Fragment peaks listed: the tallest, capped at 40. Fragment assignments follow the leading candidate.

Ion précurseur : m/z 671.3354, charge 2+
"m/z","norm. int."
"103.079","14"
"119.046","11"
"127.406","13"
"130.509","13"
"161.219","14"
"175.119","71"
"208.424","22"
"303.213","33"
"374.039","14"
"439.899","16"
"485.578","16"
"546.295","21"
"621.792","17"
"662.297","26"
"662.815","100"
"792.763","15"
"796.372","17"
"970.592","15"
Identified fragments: 662.815 precursor-NH3^2, 175.119 y1, 303.213 y2, 546.295 y4, 796.372 b8
Candidate peptides:
#1 RGHAGTTDNEKR	very likely
Modified residues: none | Intensity explained: 54% | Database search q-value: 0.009 | Protein: Myosin light chain kinase, smooth muscle (MYLK, Q15746) | Position in protein: 1079-1090 | Precursor neutral mass: 1340.656 Da | Order not fixed by the main ion series: R1-D8, N9-E10

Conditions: The sample analysed here came from Homo sapiens. The sample: run type: fraction series; material: kidney cortex biopsy, pooled; fraction: gel slice 06. Proteolysis was carried out with trypsin. MS used: Q Exactive HF.